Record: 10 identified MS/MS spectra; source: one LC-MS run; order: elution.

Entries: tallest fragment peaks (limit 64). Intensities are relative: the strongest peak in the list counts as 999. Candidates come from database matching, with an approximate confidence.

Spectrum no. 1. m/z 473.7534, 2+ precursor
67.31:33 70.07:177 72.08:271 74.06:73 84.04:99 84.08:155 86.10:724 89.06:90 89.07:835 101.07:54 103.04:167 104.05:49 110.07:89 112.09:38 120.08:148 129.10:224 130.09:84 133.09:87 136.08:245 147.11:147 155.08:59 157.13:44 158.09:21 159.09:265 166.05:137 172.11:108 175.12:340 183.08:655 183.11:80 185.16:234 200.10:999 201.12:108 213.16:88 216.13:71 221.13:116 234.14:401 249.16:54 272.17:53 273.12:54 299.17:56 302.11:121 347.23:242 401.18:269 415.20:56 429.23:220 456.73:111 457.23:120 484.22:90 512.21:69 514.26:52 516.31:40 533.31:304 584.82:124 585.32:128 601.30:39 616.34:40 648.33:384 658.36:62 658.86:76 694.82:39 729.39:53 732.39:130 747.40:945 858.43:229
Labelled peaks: 200.10 is b2+ | 747.40 is y6+ | 86.10 is immonium L/I | 183.08 is b2-NH3+ | 234.14 is y2+ | 648.33 is y5+ | 533.31 is y4+ | 72.08 is immonium V | 401.18 is int. VDW | 159.09 is immonium W | 347.23 is y3+ | 858.43 is y7-NH3+ | 129.10 is y1-H2O+ | 429.23 is y7-H2O++ | 84.08 is immonium K-NH3 | 147.11 is y1+ | 302.11 is int. DW | 172.11 is a2+ | 201.12 is int. LS | 84.04 is immonium Q-NH3 | 130.09 is y1-NH3+ | 183.11 is int. LS-H2O | 216.13 is y2-H2O+ | 299.17 is b3+ | 415.20 is int. DWL | 101.07 is immonium Q | 729.39 is y6-H2O+ | 514.26 is int. VDWL
Suggested sequence: AQVDWLSK
Assignment confidence: almost certain
Calculated monoisotopic mass: 945.4920 Da; Mass error: +0.3 ppm; Share of listed intensity explained: 63%

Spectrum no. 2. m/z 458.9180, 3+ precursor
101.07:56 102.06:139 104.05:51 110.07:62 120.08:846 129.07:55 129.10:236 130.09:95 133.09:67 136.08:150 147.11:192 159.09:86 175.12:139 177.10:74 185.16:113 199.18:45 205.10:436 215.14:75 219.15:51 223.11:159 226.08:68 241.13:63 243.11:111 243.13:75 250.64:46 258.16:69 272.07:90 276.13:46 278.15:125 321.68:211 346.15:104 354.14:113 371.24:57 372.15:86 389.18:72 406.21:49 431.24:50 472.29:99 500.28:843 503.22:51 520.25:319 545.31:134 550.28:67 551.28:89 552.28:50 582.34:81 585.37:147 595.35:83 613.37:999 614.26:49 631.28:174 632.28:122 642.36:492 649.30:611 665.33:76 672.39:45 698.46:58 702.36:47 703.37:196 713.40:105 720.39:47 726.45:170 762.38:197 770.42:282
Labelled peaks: 613.37 is b5+ | 500.28 is b4+ | 649.30 is y5+ | 520.25 is y4+ | 129.10 is y1-H2O+ | 762.38 is y6+ | 147.11 is y1+ | 631.28 is y5-H2O+ | 726.45 is b6+ | 585.37 is a5+ | 102.06 is immonium E | 278.15 is y2+ | 632.28 is y5-NH3+ | 354.14 is int. ENQ-H2O | 243.11 is int. NQ | 472.29 is a4+ | 130.09 is y1-NH3+ | 372.15 is int. ENQ | 595.35 is b5-H2O+ | 215.14 is int. LE-CO | 243.13 is int. LE | 389.18 is y3-NH3+ | 258.16 is b2+ | 241.13 is b2-NH3+ | 698.46 is a6+ | 371.24 is b3+ | 101.07 is immonium Q | 104.05 is immonium M | 503.22 is y4-NH3+ | 406.21 is y3+ | 250.64 is b4++
Suggested sequence: TRLELLENQMK
Assignment confidence: almost certain
Calculated monoisotopic mass: 1373.7337 Da; Mass error: -1.1 ppm; Share of listed intensity explained: 55%

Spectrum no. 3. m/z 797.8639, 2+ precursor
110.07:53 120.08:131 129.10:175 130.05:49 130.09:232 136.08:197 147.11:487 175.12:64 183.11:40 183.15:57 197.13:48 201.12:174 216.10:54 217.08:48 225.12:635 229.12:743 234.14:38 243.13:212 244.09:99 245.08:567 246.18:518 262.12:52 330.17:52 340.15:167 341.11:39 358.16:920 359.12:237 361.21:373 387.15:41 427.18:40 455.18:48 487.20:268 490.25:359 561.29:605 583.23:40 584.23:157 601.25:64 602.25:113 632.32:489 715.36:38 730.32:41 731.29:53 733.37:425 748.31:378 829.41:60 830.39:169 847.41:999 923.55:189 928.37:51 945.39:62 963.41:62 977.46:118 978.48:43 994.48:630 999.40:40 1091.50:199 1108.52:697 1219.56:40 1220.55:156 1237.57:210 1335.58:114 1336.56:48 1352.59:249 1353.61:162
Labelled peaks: 847.41 is y8+ | 358.16 is b3+ | 229.12 is int. LD | 1108.52 is y10+ | 225.12 is b2-H2O+ | 994.48 is y9+ | 561.29 is y5+ | 245.08 is int. DE | 246.18 is y2+ | 632.32 is y6+ | 147.11 is y1+ | 733.37 is y7+ | 748.31 is b6+ | 361.21 is y3+ | 490.25 is y4+ | 487.20 is b4+ | 1352.59 is y12+ | 359.12 is int. DEN | 130.09 is y1-NH3+ | 243.13 is b2+ | 1237.57 is y11+ | 1091.50 is y10-NH3+ | 129.10 is y1-H2O+ | 201.12 is int. LD-CO | 830.39 is y8-NH3+ | 340.15 is b3-H2O+ | 1220.55 is y11-NH3+ | 120.08 is immonium F | 977.46 is y9-NH3+ | 1335.58 is y12-NH3+ | 244.09 is int. EN | 601.25 is b5+ | 963.41 is b8+ | 945.39 is b8-H2O+ | 829.41 is y8-H2O+ | 216.10 is int. NT | 731.29 is b6-NH3+ | 262.12 is int. NF | 330.17 is a3+ | 130.05 is b1+ | 217.08 is int. DE-CO | 387.15 is int. AAED | 583.23 is b5-H2O+ | 1219.56 is y11-H2O+ | 341.11 is int. DEN-H2O | 715.36 is y7-H2O+
Suggested sequence: [+42.0106]-SLDENFNTAAEDVK
Assignment confidence: almost certain
Calculated monoisotopic mass: 1593.7158 Da; Mass error: -1.6 ppm; Share of listed intensity explained: 90%

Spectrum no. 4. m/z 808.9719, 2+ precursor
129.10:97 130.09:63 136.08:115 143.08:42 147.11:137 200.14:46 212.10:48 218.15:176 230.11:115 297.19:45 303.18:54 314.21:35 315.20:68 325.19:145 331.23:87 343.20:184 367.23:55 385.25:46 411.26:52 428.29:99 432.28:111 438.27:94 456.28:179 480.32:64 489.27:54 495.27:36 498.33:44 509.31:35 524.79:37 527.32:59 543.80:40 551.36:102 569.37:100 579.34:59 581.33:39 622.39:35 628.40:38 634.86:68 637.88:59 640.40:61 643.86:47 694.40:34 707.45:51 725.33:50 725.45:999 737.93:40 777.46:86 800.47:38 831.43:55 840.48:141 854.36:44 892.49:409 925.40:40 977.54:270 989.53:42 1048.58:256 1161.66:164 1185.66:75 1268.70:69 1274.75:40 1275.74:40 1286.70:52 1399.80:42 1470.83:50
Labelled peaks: 725.45 is y7+ | 892.49 is b9+ | 977.54 is y9+ | 1048.58 is y10+ | 343.20 is b4+ | 456.28 is b5+ | 218.15 is y2+ | 1161.66 is y11+ | 325.19 is b4-H2O+ | 840.48 is y8+ | 147.11 is y1+ | 230.11 is b3+ | 432.28 is y4+ | 551.36 is b6-H2O+ | 569.37 is b6+ | 428.29 is a5+ | 129.10 is y1-H2O+ | 438.27 is b5-H2O+ | 331.23 is y3+ | 777.46 is b8+ | 1185.66 is b12+ | 1268.70 is b13-H2O+ | 315.20 is a4+ | 634.86 is b13-H2O++ | 130.09 is y1-NH3+ | 640.40 is b7+ | 637.88 is y12++ | 579.34 is int. PPVTLA | 489.27 is y9++ | 1286.70 is b13+ | 411.26 is int. PVTL | 707.45 is y7-H2O+ | 1470.83 is b15+ | 212.10 is b3-H2O+ | 643.86 is b13++ | 385.25 is int. ASLL | 200.14 is y2-H2O+ | 989.53 is b10+ | 143.08 is b2+ | 1399.80 is b14+ | 543.80 is b11++ | 737.93 is y14++ | 1274.75 is y12+ | 1275.74 is y12+ 13C | 581.33 is y11++ | 628.40 is y6+ | 524.79 is y10++ | 495.27 is b10++ | 314.21 is y3-NH3+ | 622.39 is b7-H2O+
Suggested sequence: AASLLLAHDPPVTLAK
Assignment confidence: almost certain
Calculated monoisotopic mass: 1615.9297 Da; Mass error: -0.3 ppm; Share of listed intensity explained: 88%

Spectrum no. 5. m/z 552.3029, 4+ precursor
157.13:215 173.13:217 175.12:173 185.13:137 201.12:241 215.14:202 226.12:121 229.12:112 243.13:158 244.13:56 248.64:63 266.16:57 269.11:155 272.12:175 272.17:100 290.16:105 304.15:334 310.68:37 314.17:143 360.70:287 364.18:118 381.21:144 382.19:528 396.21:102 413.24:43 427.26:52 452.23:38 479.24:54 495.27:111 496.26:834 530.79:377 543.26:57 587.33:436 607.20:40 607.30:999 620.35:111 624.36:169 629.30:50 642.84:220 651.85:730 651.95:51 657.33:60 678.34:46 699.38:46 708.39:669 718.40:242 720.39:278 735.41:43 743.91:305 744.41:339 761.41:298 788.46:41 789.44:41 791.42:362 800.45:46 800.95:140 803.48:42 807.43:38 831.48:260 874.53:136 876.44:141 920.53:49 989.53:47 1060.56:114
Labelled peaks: 607.30 is b5+ | 496.26 is y4+ | 651.85 is y11++ | 708.39 is y12++ | 382.19 is b3+ | 587.33 is y10++ | 530.79 is y9++ | 791.42 is b7+ | 744.41 is y13++ 13C | 304.15 is b5++ | 743.91 is y13++ | 761.41 is y6+ | 360.70 is b6++ | 720.39 is b6+ | 201.12 is int. LD-CO | 642.84 is y11-H2O++ | 157.13 is int. LA-CO | 215.14 is int. IE-CO | 175.12 is y1+ | 624.36 is y5+ | 243.13 is int. IE | 269.11 is b2+ | 381.21 is y6++ | 314.17 is int. AIE | 876.44 is y7+ | 185.13 is int. LA | 226.12 is int. PQ | 364.18 is b3-H2O+ | 1060.56 is y9+ | 229.12 is int. LD | 495.27 is y8++ | 396.21 is b7++ | 248.64 is y4++ | 266.16 is int. HK | 479.24 is b4+ | 989.53 is y8+ | 699.38 is y12-H2O++ | 800.45 is y14++ | 413.24 is int. IALD
Suggested sequence: HMIPQLAIEIALDHKPSHR
Assignment confidence: almost certain
Calculated monoisotopic mass: 2205.1841 Da; Mass error: -0.7 ppm; Share of listed intensity explained: 82%

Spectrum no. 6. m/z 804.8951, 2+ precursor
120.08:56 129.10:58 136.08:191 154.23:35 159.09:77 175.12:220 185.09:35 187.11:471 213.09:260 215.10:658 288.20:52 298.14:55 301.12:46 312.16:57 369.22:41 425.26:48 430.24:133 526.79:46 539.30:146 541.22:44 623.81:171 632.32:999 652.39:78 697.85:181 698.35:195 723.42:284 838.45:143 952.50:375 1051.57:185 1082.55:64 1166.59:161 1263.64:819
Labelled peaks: 632.32 is y11++ | 1263.64 is y11+ | 215.10 is b2+ | 187.11 is a2+ | 952.50 is y8+ | 723.42 is y6+ | 213.09 is int. PD | 175.12 is y1+ | 698.35 is y12++ 13C | 1051.57 is y9+ | 697.85 is y12++ | 623.81 is y11-NH3++ | 1166.59 is y10+ | 539.30 is y4+ | 838.45 is y7+ | 652.39 is y5+ | 312.16 is int. PDV | 288.20 is y2+ | 425.26 is y3+ | 541.22 is int. PDVND | 185.09 is int. PD-CO
Suggested sequence: DVMPDVNDALNHIR
Assignment confidence: almost certain
Calculated monoisotopic mass: 1607.7726 Da; Mass error: +1.9 ppm; Share of listed intensity explained: 87%

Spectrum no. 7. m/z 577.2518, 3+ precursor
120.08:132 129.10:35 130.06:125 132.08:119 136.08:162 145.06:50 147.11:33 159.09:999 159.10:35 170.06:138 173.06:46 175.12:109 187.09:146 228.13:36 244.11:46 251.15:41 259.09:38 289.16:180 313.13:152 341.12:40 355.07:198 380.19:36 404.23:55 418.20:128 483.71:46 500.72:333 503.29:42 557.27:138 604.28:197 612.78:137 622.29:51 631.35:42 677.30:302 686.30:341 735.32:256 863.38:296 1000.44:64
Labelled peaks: 159.09 is immonium W | 686.30 is y10++ | 500.72 is y7++ | 677.30 is y10-H2O++ | 863.38 is y6+ | 735.32 is y5+ | 604.28 is y4+ | 289.16 is y2+ | 557.27 is y8++ | 612.78 is y9-H2O++ | 418.20 is y3+ | 175.12 is y1+ | 1000.44 is y7+ | 145.06 is a2+ | 173.06 is b2+ | 244.11 is int. GW | 251.15 is int. LH | 341.12 is b3-H2O+ | 259.09 is int. EE | 380.19 is int. ELH
Suggested sequence: DGWEELHQMWENR
Assignment confidence: almost certain
Calculated monoisotopic mass: 1728.7315 Da; Mass error: +1.2 ppm; Share of listed intensity explained: 71%

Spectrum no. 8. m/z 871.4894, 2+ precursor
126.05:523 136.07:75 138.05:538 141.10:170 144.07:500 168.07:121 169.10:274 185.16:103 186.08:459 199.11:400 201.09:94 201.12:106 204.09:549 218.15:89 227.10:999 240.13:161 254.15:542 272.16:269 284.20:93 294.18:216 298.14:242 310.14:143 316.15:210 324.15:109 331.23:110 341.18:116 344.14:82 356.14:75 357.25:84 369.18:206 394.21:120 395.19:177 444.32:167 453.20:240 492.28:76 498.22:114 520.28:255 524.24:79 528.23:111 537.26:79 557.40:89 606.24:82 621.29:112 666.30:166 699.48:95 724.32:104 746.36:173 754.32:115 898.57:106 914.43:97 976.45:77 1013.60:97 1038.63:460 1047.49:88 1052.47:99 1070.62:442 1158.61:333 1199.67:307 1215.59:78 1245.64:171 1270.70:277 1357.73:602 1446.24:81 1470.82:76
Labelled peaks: 1357.73 is y14+ | 254.15 is b3-H2O+ | 1070.62 is y11+ | 1199.67 is y12+ | 1270.70 is y13+ | 272.16 is b3+ | 444.32 is y4+ | 331.23 is y3+ | 898.57 is y9+ | 201.12 is y2-NH3+ | 1013.60 is y10+ | 699.48 is y7+ | 557.40 is y5+ | 218.15 is y2+ | 1470.82 is y15+
Suggested sequence: ASIISAEGDAQAAILLAK
Assignment confidence: almost certain
Calculated monoisotopic mass: 1740.9622 Da; Mass error: +1.2 ppm; Share of listed intensity explained: 25%

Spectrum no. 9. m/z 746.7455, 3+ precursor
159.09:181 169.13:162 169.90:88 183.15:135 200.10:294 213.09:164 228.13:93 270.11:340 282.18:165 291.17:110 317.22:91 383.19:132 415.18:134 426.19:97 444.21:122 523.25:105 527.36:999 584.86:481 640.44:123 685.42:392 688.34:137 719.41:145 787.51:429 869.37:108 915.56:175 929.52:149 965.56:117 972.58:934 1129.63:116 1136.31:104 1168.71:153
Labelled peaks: 527.36 is y5+ | 972.58 is y9+ | 584.86 is y11++ | 787.51 is y7+ | 270.11 is int. GPD | 915.56 is y8+ | 282.18 is int. PIA | 213.09 is int. PD | 1168.71 is y11+ | 719.41 is y14++ | 688.34 is b6+ | 383.19 is int. LGPD | 640.44 is y6+ | 444.21 is b4+ | 426.19 is b4-H2O+ | 228.13 is b2+ | 317.22 is y3+
Suggested sequence: LNDTLMLGPDPVGQFIPIAVK
Assignment confidence: almost certain
Calculated monoisotopic mass: 2237.2130 Da; Mass error: +0.8 ppm; Share of listed intensity explained: 68%

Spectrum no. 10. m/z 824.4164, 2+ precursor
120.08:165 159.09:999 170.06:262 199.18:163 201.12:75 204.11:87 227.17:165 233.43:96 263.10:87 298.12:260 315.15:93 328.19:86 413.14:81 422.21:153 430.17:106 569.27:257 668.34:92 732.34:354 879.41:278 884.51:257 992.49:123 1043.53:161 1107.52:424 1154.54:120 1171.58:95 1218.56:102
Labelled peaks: 159.09 is immonium W | 1107.52 is y8+ | 732.34 is y5+ | 879.41 is y6+ | 569.27 is y4+ | 227.17 is b2+ | 120.08 is immonium F | 199.18 is a2+ | 422.21 is y3+ | 992.49 is y7+ | 430.17 is int. WQD | 1218.56 is y9-NH3+ | 1171.58 is y9-CH4SO+ | 315.15 is int. WQ | 668.34 is y5-CH4SO+
Suggested sequence: LLWQDLFYFM[+15.9949]QK
Assignment confidence: almost certain
Calculated monoisotopic mass: 1646.8167 Da; Mass error: +0.9 ppm; Share of listed intensity explained: 69%

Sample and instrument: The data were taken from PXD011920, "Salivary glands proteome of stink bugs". For digestion, trypsin was used. Which instrument? Q Exactive Plus.